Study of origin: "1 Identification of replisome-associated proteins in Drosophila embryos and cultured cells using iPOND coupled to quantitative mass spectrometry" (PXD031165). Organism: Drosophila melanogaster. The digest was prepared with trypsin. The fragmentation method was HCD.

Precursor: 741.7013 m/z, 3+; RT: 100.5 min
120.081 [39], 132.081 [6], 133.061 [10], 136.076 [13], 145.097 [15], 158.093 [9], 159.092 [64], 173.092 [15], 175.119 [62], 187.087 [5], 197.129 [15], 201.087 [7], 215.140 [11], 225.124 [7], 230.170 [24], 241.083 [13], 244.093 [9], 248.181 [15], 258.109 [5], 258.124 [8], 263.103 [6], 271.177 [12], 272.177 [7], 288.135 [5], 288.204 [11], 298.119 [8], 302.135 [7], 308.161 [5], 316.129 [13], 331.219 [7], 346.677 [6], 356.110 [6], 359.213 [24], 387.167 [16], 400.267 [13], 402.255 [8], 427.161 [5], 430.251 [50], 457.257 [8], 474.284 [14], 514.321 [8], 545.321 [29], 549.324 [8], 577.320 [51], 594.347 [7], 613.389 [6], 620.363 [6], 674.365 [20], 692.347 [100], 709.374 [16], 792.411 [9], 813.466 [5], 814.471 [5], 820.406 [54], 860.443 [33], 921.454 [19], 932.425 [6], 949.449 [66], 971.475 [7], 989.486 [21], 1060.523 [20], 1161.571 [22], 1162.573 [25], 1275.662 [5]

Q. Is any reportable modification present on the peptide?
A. Yes, this peptide has a TMT 6/10/11-plex tag on the N-terminus.

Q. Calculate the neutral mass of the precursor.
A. Evaluating 3 × (m/z − 1.00728) gives 2222.082 Da.

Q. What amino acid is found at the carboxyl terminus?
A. R (arginine).

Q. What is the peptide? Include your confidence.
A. [TMT6plex]-EAFDQELTAEWEAWLR - 0.99

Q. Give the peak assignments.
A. 692.347 b4, 949.449 b6, 159.092 immonium W, 175.119 y1, 820.406 b5, 577.320 b3, 430.251 b2, 120.081 immonium F, 860.443 y6, 545.321 y4, 1162.573 y9 isotope, 230.170 cleaved tag, 359.213 b1, 1161.571 y9, 989.486 y7, 1060.523 y8, 674.365 y5, 921.454 a6, 387.167 internal AEW, 173.092 internal TA, 145.097 internal TA-CO, 197.129 internal LT-H2O, 474.284 y3, 316.129 internal EW, 271.177 y2-NH3, 288.204 y2, 215.140 internal LT, 244.093 internal DQ, 158.093 y1-NH3, 792.411 a5, 549.324 a3, 298.119 internal EW-H2O, 402.255 a2, 258.124 internal AW, 457.257 y3-NH3, 201.087 internal AE, 971.475 y7-H2O, 302.135 internal TAE, 331.219 a1, 932.425 b6-NH3, 263.103 internal FD, 288.135 internal EW-CO, 258.109 internal QE